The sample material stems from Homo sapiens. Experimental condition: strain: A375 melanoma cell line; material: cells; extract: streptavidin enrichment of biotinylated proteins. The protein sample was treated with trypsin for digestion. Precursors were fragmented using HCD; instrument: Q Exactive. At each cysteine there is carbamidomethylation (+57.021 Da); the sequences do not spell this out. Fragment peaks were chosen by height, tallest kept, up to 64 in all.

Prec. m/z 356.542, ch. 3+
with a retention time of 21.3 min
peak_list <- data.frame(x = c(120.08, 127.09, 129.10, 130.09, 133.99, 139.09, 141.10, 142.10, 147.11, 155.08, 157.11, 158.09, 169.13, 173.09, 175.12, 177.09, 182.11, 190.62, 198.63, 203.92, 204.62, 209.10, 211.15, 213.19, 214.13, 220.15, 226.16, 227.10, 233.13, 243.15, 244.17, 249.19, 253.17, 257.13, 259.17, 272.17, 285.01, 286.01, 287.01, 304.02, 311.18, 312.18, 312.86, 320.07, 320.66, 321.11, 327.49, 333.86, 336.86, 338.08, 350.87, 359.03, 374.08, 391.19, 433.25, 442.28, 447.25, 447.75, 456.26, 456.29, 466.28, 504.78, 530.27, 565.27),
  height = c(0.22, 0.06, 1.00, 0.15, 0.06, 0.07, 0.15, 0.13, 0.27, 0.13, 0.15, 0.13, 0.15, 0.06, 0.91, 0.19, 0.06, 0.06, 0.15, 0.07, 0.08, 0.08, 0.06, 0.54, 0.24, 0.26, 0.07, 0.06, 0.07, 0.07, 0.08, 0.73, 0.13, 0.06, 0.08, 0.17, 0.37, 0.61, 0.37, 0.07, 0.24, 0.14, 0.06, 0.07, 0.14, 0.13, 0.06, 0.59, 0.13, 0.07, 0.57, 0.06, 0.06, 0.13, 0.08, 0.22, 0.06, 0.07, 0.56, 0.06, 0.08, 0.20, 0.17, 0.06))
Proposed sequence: RGPPLRSER
Certainty: 0.99
Theoretical neutral mass: 1066.5996 Da
Explained intensity: 27%
Bonds covered: 6 of 8
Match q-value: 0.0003
Source protein: Eukaryotic translation initiation factor 3 subunit A (EIF3A, Q14152)
Residues: 1296-1304
Measured neutral mass: 1066.604 Da
Annotation: y1-H2O (157.11), y1-NH3 (158.09), y1 (175.12), b4++ (204.62), b2 (214.13), b3 (311.18), parent-NH3+++ (350.87), y3 (391.19), b8++ (447.25), y8-NH3++ (447.75), y8++ (456.26), y4-NH3 (530.27)